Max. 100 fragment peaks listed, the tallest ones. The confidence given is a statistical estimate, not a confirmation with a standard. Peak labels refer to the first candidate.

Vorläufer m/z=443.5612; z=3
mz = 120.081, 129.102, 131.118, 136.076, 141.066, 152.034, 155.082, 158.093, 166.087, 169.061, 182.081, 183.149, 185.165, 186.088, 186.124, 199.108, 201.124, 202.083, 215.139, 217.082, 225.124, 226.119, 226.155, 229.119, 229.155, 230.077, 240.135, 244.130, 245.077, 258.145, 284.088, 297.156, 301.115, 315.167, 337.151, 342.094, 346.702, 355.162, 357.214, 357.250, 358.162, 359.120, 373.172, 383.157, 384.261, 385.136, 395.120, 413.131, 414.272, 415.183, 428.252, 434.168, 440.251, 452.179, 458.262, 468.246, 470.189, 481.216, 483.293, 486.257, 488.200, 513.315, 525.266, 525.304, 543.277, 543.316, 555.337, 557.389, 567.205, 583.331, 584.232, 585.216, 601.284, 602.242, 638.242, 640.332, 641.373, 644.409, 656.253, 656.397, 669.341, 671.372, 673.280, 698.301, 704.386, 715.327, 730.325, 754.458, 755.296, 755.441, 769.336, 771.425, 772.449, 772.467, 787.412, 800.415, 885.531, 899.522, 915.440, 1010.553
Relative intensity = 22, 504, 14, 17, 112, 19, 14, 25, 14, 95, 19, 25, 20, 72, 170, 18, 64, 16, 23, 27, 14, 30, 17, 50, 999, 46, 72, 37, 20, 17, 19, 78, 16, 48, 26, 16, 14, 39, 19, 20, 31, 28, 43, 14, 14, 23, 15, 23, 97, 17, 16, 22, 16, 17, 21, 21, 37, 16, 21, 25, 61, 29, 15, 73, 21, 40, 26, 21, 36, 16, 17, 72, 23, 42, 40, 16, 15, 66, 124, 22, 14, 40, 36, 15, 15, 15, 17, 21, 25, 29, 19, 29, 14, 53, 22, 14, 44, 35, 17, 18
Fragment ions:
* 229.155 = y2
* 656.253 = b6-NH3
* 414.272 = y4
* 169.061 = b2-NH3
* 297.156 = internal EGK-H2O
* 525.304 = y5-H2O
* 186.088 = b2
* 488.200 = internal DEKD
* 315.167 = internal EGK
* 373.172 = internal DEK
* 543.316 = y5
* 355.162 = internal DEK-H2O
* 673.280 = b6
* 899.522 = y8
* 358.162 = internal DLE
* 771.425 = y7
* 359.120 = internal NDE
* 486.257 = internal EKDL
* 158.093 = a2
* 413.131 = b4-NH3
* 656.397 = y6
* 357.250 = y3
* 284.088 = b3-NH3
* 357.214 = internal KDL
* 769.336 = b7-NH3
* 1010.553 = y9-H2O
* 415.183 = internal DLEG
* 428.252 = internal LEGK
* 301.115 = b3
Top hit: ANDEKDLEGKPL
How sure: 99%
PTMs: none; Elemental formula: C56H93N15O22; Calculated monoisotopic mass: 1327.6620 Da; Matched intensity: 46%; Bond coverage: 9 of 11; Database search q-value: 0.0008; From protein: Elongation factor 2 (eef-2, P29691); Location: 318-329; Organism: Caenorhabditis elegans

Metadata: Species: Caenorhabditis elegans. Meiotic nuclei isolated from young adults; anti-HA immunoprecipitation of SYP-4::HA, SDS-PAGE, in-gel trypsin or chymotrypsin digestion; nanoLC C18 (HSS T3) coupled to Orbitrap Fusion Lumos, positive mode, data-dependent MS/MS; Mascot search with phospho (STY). The sample: strain: syp-4::ha(ie29); gfp::cosa-1(meIs8); genotype: HA-tagged SYP-4, GFP-tagged COSA-1; material: meiotic nuclei from germline; time: young adult (48 hours after L1); medium: peptone-enriched nematode growth medium with E. coli OP50; treatment: bait: anti-HA antibody (SYP-4::HA); extract: anti-HA immunoprecipitation, in-gel digestion. Protein cleavage by chymotrypsin.